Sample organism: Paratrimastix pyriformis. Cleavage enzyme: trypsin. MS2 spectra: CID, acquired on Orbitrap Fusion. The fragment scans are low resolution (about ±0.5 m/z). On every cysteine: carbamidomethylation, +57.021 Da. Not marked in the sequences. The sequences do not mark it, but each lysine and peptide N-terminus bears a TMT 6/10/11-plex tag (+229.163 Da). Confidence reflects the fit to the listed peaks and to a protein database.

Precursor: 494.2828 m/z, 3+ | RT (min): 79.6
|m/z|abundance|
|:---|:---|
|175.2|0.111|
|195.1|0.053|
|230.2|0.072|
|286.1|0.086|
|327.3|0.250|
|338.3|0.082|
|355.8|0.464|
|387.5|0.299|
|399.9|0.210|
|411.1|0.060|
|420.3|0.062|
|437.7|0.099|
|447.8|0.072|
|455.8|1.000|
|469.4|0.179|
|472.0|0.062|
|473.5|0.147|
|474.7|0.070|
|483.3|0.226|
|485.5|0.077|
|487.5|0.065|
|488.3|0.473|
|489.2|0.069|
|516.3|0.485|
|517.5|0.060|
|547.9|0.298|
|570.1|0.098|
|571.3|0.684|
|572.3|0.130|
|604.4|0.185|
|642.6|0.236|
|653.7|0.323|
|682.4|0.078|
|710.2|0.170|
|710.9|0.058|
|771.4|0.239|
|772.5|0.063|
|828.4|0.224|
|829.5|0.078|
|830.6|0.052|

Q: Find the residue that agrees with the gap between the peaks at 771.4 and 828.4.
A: Observed 57.0, residue mass 57.0, matched to glycine (G).

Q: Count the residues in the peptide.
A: It contains 11 residues.

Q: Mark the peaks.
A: y1 = 175.2; y3 = 387.5; y4 = 516.3; y5^2+ = 327.3; y6 = 710.2; y6^2+ = 355.8; y7^2+ = 420.3; y8^2+ = 455.8; y10^2+ = 570.1; b3 = 571.3; b4 = 642.6; b5 = 771.4; b6 = 828.4; b7^2+ = 483.3; b8^2+ = 547.9; b9^2+ = 604.4; b10^2+ = 653.7; parent-H2O^3+ = 488.3; b3 13C = 572.3; b5 13C = 772.5; b6 13C = 829.5

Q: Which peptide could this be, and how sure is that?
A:
1. LLDAEGHELVR: very strong, 99%

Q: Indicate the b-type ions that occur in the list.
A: b3, b4, b5, b6, b7, b8, b9 and b10.